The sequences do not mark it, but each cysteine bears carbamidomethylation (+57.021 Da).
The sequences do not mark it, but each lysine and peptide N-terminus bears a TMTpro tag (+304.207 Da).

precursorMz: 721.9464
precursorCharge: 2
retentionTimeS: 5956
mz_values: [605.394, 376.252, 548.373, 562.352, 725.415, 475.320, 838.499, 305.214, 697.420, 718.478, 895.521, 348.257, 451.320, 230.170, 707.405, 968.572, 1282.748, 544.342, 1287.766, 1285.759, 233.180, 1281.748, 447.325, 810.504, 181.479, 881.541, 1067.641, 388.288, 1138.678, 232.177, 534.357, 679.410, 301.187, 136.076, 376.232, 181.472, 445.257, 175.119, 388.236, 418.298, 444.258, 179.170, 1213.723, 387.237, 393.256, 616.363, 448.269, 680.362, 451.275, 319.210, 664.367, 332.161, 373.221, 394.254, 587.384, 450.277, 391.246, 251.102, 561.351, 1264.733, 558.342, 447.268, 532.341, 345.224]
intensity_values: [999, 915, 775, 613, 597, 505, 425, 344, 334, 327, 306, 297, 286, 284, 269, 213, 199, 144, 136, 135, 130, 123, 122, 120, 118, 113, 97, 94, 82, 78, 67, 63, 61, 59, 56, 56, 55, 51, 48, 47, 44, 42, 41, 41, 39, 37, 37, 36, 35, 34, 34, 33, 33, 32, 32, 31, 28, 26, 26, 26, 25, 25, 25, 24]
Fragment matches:
y1 +K	451.320
y2 +P	548.373
y3 +G	605.394
y4 +L	718.478
y5 +Y	881.541
y6 +S	968.572
y7 +V	1067.641
b1 +A	376.252
b2 +V	475.320
b3 +S	562.352
b4 +Y	725.415
b5 +L	838.499
b6 +G	895.521
y3-H2O	587.384
b3-H2O	544.342
b4-H2O	707.405
a1	348.257
a2	447.325
a3	534.357
a4	697.420
a5	810.504
int(SY)	251.102
imm. Y	136.076
cleaved tag	305.214
Peptide: AVSYLGPK (confidence 99%)
PTMs: only the fixed ones | Formula: C55[13C]14H113N11[15N]4O17 | Calculated mass: 1441.8790 Da | Intensity explained: 76% | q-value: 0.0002 | Neutral mass: 1441.878 Da

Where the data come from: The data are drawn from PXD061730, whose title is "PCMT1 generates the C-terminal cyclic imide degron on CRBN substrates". The study's record names Homo sapiens and Mus musculus. Experimental condition: run type: fraction series; material: hippocampus; tmt channels: wild type and Crbn knockout mice (4 each); fraction: 4. Enzyme used for proteolysis: trypsin. Measured on Orbitrap Eclipse (HCD).